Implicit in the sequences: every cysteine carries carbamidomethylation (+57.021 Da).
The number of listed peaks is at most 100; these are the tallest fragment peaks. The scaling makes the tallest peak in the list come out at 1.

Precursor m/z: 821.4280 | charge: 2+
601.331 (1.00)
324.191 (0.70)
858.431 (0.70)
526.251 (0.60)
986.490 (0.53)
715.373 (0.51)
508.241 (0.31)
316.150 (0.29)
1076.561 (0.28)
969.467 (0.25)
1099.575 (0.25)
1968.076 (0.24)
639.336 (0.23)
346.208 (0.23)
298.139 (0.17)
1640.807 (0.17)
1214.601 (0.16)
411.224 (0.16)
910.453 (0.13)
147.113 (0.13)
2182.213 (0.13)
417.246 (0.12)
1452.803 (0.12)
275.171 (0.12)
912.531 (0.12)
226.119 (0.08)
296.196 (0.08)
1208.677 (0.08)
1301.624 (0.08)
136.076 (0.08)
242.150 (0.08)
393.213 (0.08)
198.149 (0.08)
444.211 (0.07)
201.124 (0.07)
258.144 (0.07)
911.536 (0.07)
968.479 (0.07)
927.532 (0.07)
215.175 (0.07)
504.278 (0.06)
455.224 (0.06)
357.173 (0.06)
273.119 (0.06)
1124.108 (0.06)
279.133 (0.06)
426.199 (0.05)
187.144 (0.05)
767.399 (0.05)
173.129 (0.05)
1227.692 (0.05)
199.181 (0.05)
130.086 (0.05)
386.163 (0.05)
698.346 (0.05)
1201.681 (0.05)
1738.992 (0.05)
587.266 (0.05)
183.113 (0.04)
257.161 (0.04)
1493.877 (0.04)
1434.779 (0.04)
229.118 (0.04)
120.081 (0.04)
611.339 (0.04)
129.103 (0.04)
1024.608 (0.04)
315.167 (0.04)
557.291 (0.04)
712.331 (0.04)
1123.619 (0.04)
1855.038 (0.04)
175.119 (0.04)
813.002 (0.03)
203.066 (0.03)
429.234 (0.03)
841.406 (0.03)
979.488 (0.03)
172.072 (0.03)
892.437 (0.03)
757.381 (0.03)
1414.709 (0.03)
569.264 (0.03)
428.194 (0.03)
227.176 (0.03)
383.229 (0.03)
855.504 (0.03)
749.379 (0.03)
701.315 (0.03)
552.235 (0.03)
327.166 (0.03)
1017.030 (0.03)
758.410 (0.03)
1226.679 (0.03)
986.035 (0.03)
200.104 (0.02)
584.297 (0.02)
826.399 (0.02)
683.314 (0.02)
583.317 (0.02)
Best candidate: QVLSDLQE[Methyl]NPSAAQK (90%)
Elemental formula: C69H116N20O26
Monoisotopic mass: 1640.8370 Da
Error: +2.7 ppm
Bond coverage: 13 of 14
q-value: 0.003
Precursor neutral mass: 1640.841 Da
Order not shown by the fragments: Q1-V2
Fragment assignments: {"y_1-H2O": 129.10, "y_1-NH3": 130.09, "y_1": 147.11, "internal LS-CO": 173.13, "internal LS-H2O": 183.11, "internal AQ": 200.10, "internal LS": 201.12, "internal SD": 203.07, "internal DL": 229.12, "internal LQ": 242.15, "y_2-H2O": 257.16, "y_2-NH3": 258.14, "y_2": 275.17, "internal LSD-H2O": 298.14, "internal LSD": 316.15, "b_3-NH3": 324.19, "internal PSAA": 327.17, "y_3": 346.21, "b_4-NH3": 411.22, "y_4": 417.25, "internal LSDL": 429.23, "internal SDLQ": 444.21, "internal PSAAQ": 455.22, "y_5": 504.28, "b_5-NH3": 526.25, "y_6-H2O": 583.32, "y_6": 601.33, "b_6-NH3": 639.34, "y_7-NH3": 698.35, "y_7": 715.37, "b_7-NH3": 767.40, "y_8-NH3": 841.41, "y_8": 858.43, "b_8-NH3": 910.45, "y_9-H2O": 968.48, "y_9-NH3": 969.47, "y_9": 986.49, "y_10": 1099.58, "y_11": 1214.60, "y_12": 1301.62, "y_13": 1414.71}

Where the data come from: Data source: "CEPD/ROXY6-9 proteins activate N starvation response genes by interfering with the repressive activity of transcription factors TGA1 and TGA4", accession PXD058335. The sample was prepared from Arabidopsis thaliana. Conditions of this sample: strain: Col-0; material: root; treatment: biotin 150 µM, 1 h; extract: streptavidin pull-down of biotinylated proteins. Proteins were proteolysed with trypsin. Tandem mass spectra were obtained on Q Exactive HF. The peak lists were processed by MaxQuant, which moves fragments of known charge to their 1+ m/z.